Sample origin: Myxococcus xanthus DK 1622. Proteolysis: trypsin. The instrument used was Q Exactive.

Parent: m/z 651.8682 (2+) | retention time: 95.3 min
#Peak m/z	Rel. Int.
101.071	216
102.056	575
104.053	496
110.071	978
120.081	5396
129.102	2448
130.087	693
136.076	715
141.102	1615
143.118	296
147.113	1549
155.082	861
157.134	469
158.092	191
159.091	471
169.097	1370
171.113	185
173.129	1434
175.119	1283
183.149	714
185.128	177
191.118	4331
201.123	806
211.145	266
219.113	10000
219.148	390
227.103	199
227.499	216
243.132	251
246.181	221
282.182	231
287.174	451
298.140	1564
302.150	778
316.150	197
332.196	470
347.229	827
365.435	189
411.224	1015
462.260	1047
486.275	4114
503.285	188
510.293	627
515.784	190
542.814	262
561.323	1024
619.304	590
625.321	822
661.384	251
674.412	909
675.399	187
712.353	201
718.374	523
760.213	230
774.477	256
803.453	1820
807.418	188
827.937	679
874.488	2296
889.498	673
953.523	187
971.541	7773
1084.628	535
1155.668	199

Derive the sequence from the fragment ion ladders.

With m/z 651.8682 and charge 2+, the precursor has a neutral mass of 1301.722 Da.

y-ion ladder, read starting at the C-terminus, from H2O plus a proton (19.018):
y1 147.113: +128.095 = K
y3 347.229: +200.116 = a gap that may be L/I + S, or T + V (this step gives no order)
y4 462.260: +115.031 = D
y5 561.323: +99.063 = V
y6 674.412: +113.089 = L/I
y7 803.453: +129.041 = E
y8 874.488: +71.035 = A
y9 971.541: +97.053 = P
y10 1084.628: +113.087 = L/I
y11 1155.668: +71.040 = A
Between the last y ion and the whole peptide (MH+): 147.06 = F

b ladder as read from the N-terminus, with a proton (1.007) as the base:
b2 219.113: +218.106 = a gap that may be A + F (this step gives no order)
b3 332.196: +113.083 = L/I

What the steps support is FALPAELVD<200.116>K; they leave the rest open. Each L may be isoleucine.

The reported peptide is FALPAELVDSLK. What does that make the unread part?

Gap 200.116 -> SL (200.116)
The whole peptide comes to 1301.723 Da, against 1301.722 measured.

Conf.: 0.99
Peaks accounted for: b2 = 219.113; y9 = 971.541; immonium F = 120.081; a2 = 191.118; y9++ = 486.275; y1-H2O = 129.102; y8 = 874.488; y7 = 803.453; int(PA-CO) = 141.102; int(PAE) = 298.140; y1 = 147.113; int(SL-CO) = 173.129; int(PA) = 169.097; y4 = 462.260; y5 = 561.323; int(LPAE) = 411.224; y6 = 674.412; y3 = 347.229; int(PAELVD) = 625.321; int(SL) = 201.123; int(LP-CO) = 183.149; y1-NH3 = 130.087; int(PAELV) = 510.293; immonium E = 102.056; y10 = 1084.628; b3 = 332.196; int(AL-CO) = 157.134; int(LP) = 211.145; y10++ = 542.814; int(EL) = 243.132; int(ALP) = 282.182; y11 = 1155.668; int(DSL) = 316.150; y9-H2O = 953.523; int(AL) = 185.128